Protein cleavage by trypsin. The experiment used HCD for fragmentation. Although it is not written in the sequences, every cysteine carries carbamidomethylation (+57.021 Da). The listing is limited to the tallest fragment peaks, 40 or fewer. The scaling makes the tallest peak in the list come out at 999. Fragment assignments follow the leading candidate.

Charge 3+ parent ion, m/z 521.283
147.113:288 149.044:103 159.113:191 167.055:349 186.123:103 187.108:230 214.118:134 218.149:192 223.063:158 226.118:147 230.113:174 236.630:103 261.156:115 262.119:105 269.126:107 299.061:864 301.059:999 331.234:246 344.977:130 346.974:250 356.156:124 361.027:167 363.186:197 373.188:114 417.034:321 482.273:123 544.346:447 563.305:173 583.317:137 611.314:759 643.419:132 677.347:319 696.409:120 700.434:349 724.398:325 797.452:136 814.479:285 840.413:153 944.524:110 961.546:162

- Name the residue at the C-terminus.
  K, that is, lysine.

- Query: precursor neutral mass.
  By the relation M = (m/z − 1.00728) × 3, M is 1560.827 Da.

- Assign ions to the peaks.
  147.113: y1 | 218.149: y2 | 331.234: y3 | 544.346: y5 | 643.419: y6 | 700.434: y7 | 814.479: y8 | 961.546: y9 | 187.108: b2 | 797.452: y8-NH3 | 944.524: y9-NH3 | 226.118: b3-H2O | 159.113: a2

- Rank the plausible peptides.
  VSGQTQFNGVNVLAK (99%)
Probably co-isolated: DRPLEIYNSLSEK, charge 3, m/z 521.94; its peaks: 363.186: y3 | 482.273: b4 | 563.305: y5 | 611.314: b5 | 677.347: y6 | 724.398: b6 | 840.413: y7